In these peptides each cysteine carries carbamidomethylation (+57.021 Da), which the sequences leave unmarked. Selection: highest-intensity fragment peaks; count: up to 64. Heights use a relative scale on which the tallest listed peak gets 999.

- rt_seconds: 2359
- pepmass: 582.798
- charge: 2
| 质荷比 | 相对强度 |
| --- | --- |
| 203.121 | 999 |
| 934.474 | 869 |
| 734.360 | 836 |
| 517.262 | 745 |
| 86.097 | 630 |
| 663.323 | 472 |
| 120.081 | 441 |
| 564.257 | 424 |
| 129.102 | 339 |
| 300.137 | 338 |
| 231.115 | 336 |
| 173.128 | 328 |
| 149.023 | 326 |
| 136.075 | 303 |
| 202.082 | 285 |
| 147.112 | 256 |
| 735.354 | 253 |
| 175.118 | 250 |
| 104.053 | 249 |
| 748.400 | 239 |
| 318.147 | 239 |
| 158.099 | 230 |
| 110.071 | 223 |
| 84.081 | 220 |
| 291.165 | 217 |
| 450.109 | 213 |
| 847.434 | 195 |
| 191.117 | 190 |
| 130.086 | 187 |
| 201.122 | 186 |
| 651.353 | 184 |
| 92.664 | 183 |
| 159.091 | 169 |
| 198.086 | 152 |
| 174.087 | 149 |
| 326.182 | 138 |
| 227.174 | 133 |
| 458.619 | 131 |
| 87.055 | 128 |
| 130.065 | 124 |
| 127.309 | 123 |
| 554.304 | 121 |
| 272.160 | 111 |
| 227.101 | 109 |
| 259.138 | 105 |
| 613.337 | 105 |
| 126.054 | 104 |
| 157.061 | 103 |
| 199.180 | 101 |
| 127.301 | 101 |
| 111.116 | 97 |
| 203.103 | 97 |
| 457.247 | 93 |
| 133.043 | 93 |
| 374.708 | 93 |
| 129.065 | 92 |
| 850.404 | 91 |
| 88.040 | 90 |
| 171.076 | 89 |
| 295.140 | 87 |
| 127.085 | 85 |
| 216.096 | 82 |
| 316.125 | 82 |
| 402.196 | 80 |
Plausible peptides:
  MVSIAVGCATR - secure, 99%
Modified residues: only the fixed ones
Molecular formula: C47H85N15O15S2
Cleavages seen: 6 of 10
Organism: Homo sapiens
Neutral mass: 1163.581 Da
Specificity: one end was not made by the enzyme
Explained peaks: y1 (175.118) | y5 (564.257) | y6 (663.323) | y7 (734.360) | y8 (847.434) | y9 (934.474) | b2 (231.115) | b3 (318.147) | y2-NH3 (259.138) | b3-H2O (300.137) | a2 (203.121) | int. SI-CO (173.128) | int. SI (201.122) | int. SIA (272.160) | imm. L/I (86.097) | imm. M (104.053) | imm. C(cam) (133.043)

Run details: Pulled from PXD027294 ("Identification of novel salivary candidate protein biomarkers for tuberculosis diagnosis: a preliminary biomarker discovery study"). The sample under study is from Homo sapiens. Enzyme: trypsin. Instrument used: Q Exactive. Fragmentation used: HCD.